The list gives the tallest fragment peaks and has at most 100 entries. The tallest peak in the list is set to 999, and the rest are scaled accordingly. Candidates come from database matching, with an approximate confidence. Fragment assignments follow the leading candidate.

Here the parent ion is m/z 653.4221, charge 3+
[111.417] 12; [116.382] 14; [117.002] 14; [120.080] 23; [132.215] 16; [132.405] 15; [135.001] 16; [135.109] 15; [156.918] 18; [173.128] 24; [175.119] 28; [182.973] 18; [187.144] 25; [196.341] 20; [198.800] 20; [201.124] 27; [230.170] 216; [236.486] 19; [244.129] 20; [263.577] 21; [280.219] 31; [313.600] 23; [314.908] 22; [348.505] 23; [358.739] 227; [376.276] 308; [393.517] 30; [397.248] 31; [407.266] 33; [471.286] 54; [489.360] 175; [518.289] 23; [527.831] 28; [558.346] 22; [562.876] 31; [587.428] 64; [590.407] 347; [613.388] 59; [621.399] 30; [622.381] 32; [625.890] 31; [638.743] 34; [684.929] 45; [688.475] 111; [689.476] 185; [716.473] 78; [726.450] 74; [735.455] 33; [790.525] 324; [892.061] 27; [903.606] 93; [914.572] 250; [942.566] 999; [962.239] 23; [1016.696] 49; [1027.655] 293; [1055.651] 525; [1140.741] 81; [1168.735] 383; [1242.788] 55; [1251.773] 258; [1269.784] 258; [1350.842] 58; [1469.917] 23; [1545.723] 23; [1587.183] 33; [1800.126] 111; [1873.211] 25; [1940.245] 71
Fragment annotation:
- 376.276: y1 +K(tmt)
- 489.360: y2 +L
- 590.407: y3 +T
- 689.476: y4 +V
- 790.525: y5 +T
- 903.606: y6 +I
- 1016.696: y7 +I
- 1242.788: y9 +PE
- 587.428: b1 +(tmt)-K(tmt)
- 716.473: b2 +E
- 358.739: b2 2+
- 407.266: b3 2+ +P
- 942.566: b4 +E
- 1055.651: b5 +I
- 1168.735: b6 +I
- 1269.784: b7 +T
- 684.929: b8 2+ +V
- 735.455: b9 2+ +T
- 613.388: y9-NH3 2+
- 1251.773: b7-H2O
- 1350.842: b8-H2O
- 726.450: b9-H2O 2+
- 688.475: a2
- 914.572: a4
- 1027.655: a5
- 1140.741: a6
- 173.128: int. TV-CO
- 201.124: int. TV
- 230.170: cleaved tag
Likeliest peptide: (tmt)-K(tmt)EPEIITVTLK(tmt) - near certain
Modified residues: a TMT 6/10/11-plex tag on the N-terminus, a TMT 6/10/11-plex tag on K1 and a TMT 6/10/11-plex tag on K11
Formula: C82[13C]12H163N16[15N]3O24
Calculated mass: 1957.2432 Da
Precursor mass error: +0.6 ppm
Intensity explained: 84%
Cleavages seen: 10 of 10
Protein match: Afadin (AFDN, A0A8C0RDW1)
Neutral mass: 1957.244 Da

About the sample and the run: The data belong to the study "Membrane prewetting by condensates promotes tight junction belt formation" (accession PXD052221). Species of origin: Canis lupus familiaris. For digestion, trypsin was used. Run on Orbitrap Fusion Lumos.